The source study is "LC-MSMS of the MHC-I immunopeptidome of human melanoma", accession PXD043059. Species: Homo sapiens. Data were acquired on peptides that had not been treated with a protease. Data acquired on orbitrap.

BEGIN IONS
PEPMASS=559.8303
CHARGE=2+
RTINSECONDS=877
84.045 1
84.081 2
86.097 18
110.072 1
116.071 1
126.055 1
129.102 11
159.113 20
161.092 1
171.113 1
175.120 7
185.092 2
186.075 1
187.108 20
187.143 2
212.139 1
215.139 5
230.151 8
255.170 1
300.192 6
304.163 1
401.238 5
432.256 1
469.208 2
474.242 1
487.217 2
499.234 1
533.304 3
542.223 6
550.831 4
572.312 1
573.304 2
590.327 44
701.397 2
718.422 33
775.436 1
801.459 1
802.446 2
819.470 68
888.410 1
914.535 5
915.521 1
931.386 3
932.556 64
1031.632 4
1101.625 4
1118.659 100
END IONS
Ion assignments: y1 +R 175.120; y2 +E 304.163; y3 +K 432.256; y4 +T 533.304; y5 +G 590.327; y6 +K 718.422; y7 +T 819.470; y8 +I 932.556; y9 +V 1031.632; b2 +SV 187.108; b3 +I 300.192; b4 +T 401.238; y5-H2O 572.312; y5-NH3 573.304; y6-NH3 701.397; y7-H2O 801.459; y7-NH3 802.446; y8-H2O 914.535; y8-NH3 915.521; a2 159.113; precursor-H2O^2+ 550.831; precursor 1118.659; internal IT-CO 187.143; internal TK-H2O 212.139; internal IT 215.139; internal TK 230.151; E-H2O immonium 84.045; K-NH3 immonium 84.081; L/I immonium 86.097
Suggested sequence: SVITKGTKER
Confidence: 0.99
Modifications: none
Molecular formula: C47H87N15O16
Theoretical neutral mass: 1117.6455 Da
Matched intensity: 91%
Bond coverage: 9 of 9
Source protein: Serine/threonine-protein kinase Nek2 (NEK2, P51955)
Species: Homo sapiens
Precursor neutral mass: 1117.646 Da
Stretches of unproven order: none